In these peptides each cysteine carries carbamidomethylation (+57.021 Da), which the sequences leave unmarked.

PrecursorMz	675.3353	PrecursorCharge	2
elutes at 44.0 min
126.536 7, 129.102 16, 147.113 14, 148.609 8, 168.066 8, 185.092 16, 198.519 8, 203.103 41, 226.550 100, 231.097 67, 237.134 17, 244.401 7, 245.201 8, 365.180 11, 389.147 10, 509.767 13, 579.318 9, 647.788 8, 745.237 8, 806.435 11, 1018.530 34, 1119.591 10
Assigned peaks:
| m/z | ion |
|---|---|
| 231.097 | b2 |
| 203.103 | a2 |
| 1018.530 | y9 |
| 129.102 | y1-18 |
| 147.113 | y1 |
| 509.767 | y9(2+) |
| 806.435 | y7 |
| 579.318 | y5 |
Ranking:
  TETPDLNMTVTK (0.90)
Modified residues: none | Elemental formula: C56H96N14O22S | Calculated mass: 1348.6544 Da | Share of listed intensity explained: 47% | Bond coverage: 5 of 11 | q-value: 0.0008 | Protein: Pyruvate dehydrogenase E1 component subunit alpha (FOMPIDRAFT_1032244, S8E0E0) | Position in protein: 56-67 | Precursor neutral mass: 1348.656 Da | Residues whose order the peaks leave open: T1-E2, P4-D5, L6-N7, M8-T11

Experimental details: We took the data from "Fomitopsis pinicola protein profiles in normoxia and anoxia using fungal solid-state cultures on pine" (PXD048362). Source species: Fomitopsis pinicola. Digested with trypsin. Measurements were performed with Orbitrap Exploris 480 as the instrument.